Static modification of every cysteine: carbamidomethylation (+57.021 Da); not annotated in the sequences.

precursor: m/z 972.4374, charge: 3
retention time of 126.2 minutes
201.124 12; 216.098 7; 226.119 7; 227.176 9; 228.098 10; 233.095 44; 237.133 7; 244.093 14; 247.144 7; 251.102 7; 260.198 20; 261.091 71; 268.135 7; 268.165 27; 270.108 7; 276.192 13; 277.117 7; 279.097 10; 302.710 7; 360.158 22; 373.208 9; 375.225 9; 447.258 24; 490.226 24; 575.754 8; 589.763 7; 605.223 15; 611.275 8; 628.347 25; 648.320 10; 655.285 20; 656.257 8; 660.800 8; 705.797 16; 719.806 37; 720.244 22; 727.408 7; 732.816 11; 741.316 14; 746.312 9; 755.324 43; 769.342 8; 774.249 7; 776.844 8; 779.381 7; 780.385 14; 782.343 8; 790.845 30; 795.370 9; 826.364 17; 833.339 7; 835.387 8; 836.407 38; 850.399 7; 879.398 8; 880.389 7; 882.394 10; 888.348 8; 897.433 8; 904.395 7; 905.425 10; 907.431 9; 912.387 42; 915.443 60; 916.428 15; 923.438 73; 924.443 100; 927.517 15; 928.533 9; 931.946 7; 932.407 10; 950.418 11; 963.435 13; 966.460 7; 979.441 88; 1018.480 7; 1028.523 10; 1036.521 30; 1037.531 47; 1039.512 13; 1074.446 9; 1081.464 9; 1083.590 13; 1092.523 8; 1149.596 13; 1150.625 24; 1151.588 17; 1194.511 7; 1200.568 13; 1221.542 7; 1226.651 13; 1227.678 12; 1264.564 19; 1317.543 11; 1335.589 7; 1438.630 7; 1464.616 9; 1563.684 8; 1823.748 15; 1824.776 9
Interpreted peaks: nothing assigned
Best candidate: no reliable match

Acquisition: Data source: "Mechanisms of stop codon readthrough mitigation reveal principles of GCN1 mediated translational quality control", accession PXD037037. Species listed for the study: Caenorhabditis elegans and Homo sapiens. Protease: trypsin. Instrument: Q Exactive HF, HCD.